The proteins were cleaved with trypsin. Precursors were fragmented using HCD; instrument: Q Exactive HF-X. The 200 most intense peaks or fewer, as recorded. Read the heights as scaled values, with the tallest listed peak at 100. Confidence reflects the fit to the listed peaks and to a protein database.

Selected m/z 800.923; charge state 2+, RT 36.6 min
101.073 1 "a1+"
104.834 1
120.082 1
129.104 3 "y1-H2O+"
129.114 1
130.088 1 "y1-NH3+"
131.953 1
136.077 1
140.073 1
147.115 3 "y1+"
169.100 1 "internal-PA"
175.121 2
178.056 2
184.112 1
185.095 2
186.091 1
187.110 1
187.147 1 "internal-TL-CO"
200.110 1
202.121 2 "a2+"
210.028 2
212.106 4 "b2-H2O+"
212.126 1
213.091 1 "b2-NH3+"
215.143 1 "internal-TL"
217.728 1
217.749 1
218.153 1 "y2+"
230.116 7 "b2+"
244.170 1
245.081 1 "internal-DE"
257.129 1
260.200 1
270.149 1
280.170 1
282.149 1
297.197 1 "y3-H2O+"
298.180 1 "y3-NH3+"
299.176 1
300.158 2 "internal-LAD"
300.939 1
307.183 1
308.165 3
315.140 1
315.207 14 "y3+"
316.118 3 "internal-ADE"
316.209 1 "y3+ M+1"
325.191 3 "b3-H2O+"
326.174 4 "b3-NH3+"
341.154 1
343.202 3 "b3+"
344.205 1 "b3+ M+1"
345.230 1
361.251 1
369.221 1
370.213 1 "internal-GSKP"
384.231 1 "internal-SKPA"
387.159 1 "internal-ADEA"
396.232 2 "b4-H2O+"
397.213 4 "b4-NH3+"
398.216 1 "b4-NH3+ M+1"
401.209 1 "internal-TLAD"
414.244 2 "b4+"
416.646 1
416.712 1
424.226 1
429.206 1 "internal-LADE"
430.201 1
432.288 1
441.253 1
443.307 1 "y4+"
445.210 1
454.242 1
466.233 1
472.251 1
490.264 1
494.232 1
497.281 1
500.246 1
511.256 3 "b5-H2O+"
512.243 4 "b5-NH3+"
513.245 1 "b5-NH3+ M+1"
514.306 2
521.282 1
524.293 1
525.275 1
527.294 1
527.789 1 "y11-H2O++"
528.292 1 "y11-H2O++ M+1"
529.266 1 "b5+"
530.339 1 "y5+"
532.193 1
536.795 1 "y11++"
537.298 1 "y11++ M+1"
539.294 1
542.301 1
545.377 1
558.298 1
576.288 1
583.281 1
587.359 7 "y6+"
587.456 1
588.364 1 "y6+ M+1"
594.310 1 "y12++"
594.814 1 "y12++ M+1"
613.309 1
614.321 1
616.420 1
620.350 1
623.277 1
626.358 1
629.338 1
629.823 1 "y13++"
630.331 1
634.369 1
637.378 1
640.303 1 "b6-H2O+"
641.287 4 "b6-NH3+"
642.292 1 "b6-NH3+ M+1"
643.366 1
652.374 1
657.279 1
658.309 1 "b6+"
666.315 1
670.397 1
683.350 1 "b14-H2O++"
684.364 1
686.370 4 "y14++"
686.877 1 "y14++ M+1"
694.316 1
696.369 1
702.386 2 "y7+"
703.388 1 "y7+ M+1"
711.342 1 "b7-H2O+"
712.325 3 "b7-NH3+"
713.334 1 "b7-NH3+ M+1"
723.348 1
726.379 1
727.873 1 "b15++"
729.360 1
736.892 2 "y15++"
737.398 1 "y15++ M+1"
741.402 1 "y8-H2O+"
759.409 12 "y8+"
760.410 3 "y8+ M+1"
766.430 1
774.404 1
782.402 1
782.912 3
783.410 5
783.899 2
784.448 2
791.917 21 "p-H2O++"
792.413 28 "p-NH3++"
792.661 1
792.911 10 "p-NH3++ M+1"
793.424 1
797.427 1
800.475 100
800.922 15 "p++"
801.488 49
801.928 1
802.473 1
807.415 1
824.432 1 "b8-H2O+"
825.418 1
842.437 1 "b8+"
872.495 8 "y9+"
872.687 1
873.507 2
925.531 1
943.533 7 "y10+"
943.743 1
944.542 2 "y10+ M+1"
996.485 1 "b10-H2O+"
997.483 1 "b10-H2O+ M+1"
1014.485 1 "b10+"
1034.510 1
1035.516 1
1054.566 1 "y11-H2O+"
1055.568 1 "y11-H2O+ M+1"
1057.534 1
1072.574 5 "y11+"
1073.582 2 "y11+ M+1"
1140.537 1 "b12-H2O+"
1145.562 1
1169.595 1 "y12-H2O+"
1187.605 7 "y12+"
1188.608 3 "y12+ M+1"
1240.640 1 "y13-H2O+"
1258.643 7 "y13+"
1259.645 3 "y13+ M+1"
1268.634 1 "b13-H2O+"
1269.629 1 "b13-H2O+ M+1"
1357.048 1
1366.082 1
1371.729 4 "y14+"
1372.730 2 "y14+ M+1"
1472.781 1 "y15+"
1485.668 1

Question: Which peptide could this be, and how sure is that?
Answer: QTLADEALGDGSKPAK
Confidence in the match: 99%
Other candidates: none close

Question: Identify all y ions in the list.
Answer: y1, y2, y3, y4, y5, y6, y7, y8, y9, y10, y11, y12, y13, y14 and y15.

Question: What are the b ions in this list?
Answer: b2, b3, b4, b5, b6, b8, b10 and b15.

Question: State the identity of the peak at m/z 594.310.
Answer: At m/z 594.310 the ion is y12++, which denotes the last 12 residues (DEALGDGSKPAK), charge 2+.